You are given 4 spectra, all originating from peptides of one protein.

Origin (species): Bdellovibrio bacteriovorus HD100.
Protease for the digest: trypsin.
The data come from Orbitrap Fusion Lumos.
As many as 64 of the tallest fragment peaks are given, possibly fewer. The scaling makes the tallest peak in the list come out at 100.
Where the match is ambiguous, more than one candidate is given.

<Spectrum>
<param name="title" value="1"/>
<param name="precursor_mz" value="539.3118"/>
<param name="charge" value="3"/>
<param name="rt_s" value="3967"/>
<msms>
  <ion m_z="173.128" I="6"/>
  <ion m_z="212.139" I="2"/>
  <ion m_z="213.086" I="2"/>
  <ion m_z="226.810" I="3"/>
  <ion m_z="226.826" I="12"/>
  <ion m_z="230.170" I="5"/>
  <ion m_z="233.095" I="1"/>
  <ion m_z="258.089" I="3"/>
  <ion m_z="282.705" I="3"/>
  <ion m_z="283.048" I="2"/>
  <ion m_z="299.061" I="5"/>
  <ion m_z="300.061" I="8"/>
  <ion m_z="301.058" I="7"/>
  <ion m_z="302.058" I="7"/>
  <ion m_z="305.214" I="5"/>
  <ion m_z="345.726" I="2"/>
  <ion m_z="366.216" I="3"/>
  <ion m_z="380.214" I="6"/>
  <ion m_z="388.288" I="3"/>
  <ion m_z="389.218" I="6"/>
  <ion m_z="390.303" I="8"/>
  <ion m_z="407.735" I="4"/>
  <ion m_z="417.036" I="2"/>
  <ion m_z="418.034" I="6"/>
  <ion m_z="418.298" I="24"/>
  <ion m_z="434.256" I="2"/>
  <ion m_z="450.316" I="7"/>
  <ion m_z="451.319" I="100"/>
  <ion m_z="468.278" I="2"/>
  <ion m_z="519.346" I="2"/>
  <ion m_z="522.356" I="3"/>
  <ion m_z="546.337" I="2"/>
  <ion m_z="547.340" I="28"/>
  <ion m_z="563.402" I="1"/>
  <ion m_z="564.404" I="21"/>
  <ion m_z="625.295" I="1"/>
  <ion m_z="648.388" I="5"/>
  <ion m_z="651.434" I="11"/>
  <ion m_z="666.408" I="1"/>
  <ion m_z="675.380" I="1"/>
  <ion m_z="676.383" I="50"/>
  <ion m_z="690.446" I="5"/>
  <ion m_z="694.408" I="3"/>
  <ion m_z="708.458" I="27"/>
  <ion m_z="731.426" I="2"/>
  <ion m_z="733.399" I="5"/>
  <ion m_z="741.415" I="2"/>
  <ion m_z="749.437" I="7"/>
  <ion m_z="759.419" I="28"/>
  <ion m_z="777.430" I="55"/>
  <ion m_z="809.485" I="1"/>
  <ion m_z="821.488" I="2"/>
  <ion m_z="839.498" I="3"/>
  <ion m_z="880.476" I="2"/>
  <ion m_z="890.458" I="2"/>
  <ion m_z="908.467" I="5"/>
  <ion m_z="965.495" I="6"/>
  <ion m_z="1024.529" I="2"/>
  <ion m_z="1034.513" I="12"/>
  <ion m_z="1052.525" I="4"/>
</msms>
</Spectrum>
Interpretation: [TMTpro]-IEETMGSIK[TMTpro]
Probability correct: 99%
Peak identities:
- y1, 451.319
- b4, 777.430
- b3, 676.383
- b4-H2O, 759.419
- b2, 547.340
- y4, 708.458
- b1, 418.298
- y2, 564.404
- b7-H2O, 1034.513
- y3, 651.434
- a1, 390.303
- a4, 749.437
- b6, 965.495
- cleaved tag, 305.214
- y4-H2O, 690.446
- a3, 648.388
- b5, 908.467
- b7, 1052.525
- y2 2+, 282.705
- y5, 839.498
- y4-H2O 2+, 345.726
- a2, 519.346
- b5-H2O, 890.458
- y5-H2O, 821.488
- a5, 880.476
- a7, 1024.529
- int(TM), 233.095

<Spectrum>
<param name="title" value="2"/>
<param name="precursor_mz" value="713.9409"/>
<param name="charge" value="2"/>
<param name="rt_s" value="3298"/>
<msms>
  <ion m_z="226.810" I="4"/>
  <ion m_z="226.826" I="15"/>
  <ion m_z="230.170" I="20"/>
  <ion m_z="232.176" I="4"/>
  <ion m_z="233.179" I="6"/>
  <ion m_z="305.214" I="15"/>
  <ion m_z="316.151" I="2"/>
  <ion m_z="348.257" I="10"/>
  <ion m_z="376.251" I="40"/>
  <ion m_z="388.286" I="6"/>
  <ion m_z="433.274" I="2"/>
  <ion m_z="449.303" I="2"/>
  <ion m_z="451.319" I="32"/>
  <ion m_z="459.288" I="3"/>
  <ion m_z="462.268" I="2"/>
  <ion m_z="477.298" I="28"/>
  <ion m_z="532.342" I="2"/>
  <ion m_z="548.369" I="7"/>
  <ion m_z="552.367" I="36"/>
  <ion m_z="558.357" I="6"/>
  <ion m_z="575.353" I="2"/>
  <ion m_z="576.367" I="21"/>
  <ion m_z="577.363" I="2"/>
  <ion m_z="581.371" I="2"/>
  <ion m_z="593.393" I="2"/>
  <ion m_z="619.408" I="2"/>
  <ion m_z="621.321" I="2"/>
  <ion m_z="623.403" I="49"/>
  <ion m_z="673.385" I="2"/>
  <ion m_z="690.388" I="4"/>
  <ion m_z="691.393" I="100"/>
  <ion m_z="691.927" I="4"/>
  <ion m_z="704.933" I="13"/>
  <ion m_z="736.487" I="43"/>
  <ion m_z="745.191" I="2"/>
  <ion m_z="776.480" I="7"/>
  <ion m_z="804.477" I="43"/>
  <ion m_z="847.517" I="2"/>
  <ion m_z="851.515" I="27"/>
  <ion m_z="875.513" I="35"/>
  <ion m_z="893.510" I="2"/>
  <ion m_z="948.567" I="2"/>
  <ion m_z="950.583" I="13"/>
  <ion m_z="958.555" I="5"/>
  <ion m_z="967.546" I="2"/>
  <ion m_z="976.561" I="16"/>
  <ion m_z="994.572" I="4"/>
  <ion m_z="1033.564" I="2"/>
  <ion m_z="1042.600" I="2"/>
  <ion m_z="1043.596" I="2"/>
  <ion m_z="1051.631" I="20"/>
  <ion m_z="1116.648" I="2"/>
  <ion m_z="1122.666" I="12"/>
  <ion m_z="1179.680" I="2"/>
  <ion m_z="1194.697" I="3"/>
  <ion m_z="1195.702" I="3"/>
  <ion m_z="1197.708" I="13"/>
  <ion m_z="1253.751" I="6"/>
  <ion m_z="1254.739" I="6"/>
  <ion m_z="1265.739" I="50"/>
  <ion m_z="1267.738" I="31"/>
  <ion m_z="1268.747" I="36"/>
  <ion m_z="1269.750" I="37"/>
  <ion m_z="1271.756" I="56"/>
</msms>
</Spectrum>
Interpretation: [TMTpro]-ATVDIATK[TMTpro]
Probability correct: 99%
Peak identities:
- b4, 691.393
- y3, 623.403
- y4, 736.487
- b5, 804.477
- b1, 376.251
- y2, 552.367
- b6, 875.513
- y1, 451.319
- b2, 477.298
- y5, 851.515
- b3, 576.367
- y7, 1051.631
- b7, 976.561
- cleaved tag, 305.214
- y6, 950.583
- parent-H2O 2+, 704.933
- a1, 348.257
- a3, 548.369
- a5, 776.480
- b3-H2O, 558.357
- b7-H2O, 958.555
- b2-H2O, 459.288
- a2, 449.303
- b4-H2O, 673.385
- a6, 847.517
- a7, 948.567
- int(TVD), 316.151

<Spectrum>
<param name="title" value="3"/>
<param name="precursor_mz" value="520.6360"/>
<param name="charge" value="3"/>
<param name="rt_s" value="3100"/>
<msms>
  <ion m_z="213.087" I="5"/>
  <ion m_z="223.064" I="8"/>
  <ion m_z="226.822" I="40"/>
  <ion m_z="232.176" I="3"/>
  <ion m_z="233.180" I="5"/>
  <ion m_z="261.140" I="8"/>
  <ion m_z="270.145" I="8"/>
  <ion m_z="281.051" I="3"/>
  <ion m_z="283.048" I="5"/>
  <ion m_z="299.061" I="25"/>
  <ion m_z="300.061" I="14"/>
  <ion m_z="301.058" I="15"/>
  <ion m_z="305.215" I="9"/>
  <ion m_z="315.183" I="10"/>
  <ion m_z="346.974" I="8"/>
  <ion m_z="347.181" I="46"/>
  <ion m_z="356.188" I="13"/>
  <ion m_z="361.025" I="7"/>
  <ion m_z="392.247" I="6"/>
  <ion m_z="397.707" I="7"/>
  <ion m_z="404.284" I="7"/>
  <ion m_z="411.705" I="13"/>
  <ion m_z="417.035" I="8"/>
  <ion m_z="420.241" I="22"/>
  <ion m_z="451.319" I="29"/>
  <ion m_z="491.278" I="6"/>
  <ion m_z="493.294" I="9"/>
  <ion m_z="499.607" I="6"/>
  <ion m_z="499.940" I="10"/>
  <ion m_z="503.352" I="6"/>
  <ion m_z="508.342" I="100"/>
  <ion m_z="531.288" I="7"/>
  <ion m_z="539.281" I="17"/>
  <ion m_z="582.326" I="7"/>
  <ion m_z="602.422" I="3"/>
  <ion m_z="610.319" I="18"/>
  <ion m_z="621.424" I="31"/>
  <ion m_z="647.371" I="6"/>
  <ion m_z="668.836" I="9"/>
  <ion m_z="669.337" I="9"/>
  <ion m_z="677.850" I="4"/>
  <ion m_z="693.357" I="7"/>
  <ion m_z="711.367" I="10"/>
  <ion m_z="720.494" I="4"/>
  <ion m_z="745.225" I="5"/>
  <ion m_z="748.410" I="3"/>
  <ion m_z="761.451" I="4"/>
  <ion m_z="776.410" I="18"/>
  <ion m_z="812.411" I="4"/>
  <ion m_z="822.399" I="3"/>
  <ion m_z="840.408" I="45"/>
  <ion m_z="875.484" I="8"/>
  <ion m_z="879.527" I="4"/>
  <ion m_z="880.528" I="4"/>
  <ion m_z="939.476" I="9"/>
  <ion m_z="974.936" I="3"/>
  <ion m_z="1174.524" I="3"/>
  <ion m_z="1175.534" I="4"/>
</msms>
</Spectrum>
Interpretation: [TMTpro]-SM[Oxidation]ATEVIGK[TMTpro]
Probability correct: 99%
Peak identities:
- y2, 508.342
- b5, 840.408
- y3, 621.424
- y1, 451.319
- b3, 610.319
- b5-CH4SO, 776.410
- b2, 539.281
- b4, 711.367
- b6, 939.476
- cleaved tag, 305.215
- b6-CH4SO, 875.484
- b4-H2O, 693.357
- a3, 582.326
- b4-CH4SO, 647.371
- b1, 392.247
- a5, 812.411
- y4, 720.494
- b5-H2O, 822.399

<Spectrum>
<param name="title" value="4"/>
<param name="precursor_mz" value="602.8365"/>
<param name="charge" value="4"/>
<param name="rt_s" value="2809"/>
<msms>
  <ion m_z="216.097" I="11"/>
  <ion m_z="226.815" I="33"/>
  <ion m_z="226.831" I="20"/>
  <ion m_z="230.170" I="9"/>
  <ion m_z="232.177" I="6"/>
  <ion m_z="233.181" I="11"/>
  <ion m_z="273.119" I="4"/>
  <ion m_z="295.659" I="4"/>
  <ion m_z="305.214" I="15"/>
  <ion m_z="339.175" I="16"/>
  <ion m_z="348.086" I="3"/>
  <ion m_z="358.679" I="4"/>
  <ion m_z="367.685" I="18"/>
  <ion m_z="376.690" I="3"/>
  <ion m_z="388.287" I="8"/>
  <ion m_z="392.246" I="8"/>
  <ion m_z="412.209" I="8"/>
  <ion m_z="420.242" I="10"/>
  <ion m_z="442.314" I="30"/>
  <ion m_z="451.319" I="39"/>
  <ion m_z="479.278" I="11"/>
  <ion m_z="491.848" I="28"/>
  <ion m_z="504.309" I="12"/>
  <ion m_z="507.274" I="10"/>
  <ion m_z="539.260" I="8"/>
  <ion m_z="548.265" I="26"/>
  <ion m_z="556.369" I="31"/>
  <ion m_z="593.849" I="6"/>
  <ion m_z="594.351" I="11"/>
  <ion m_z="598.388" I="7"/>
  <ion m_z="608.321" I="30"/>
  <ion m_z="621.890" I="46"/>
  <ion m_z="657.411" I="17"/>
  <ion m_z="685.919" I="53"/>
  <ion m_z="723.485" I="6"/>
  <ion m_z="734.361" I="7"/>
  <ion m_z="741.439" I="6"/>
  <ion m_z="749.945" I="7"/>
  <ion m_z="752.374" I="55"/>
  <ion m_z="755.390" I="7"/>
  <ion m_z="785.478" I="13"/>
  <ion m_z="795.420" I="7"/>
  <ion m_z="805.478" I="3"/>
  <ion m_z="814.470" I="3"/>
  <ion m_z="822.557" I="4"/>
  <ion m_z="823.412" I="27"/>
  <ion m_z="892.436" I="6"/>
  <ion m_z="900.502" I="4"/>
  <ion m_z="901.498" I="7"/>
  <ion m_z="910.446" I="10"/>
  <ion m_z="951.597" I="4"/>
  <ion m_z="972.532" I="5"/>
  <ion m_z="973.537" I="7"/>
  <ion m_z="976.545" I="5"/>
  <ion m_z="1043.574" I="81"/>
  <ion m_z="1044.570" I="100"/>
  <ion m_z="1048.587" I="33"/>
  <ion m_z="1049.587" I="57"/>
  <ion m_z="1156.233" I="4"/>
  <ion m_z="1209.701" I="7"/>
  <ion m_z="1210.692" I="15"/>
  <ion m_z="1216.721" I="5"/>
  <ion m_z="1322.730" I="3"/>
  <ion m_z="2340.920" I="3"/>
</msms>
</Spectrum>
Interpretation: [TMTpro]-SSESGASQGAMEVK[TMTpro]K[TMTpro]
Probability correct: 99%
Peak identities:
- b5, 752.374
- y7 2+, 685.919
- y5 2+, 621.890
- y1, 451.319
- y4 2+, 556.369
- y2 2+, 442.314
- b3, 608.321
- y3 2+, 491.848
- b6, 823.412
- y6 2+, 657.411
- cleaved tag, 305.214
- int(SGA), 216.097
- b2, 479.278
- b7, 910.446
- b1, 392.246
- a6, 795.420
- b5-H2O, 734.361
- y8 2+, 749.945
- y8-NH3 2+, 741.439
- b7-H2O, 892.436
- int(SQG), 273.119

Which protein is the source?
Methyl-accepting chemotaxis protein (Bd3092, Q6MIQ9).

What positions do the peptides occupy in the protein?
ATVDIATK (52-59), IEETMGSIK (262-270), SSESGASQGAMEVKK (292-306), SMATEVIGK (474-482).

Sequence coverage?
The coverage comes to 41 of 484 residues, or 8%.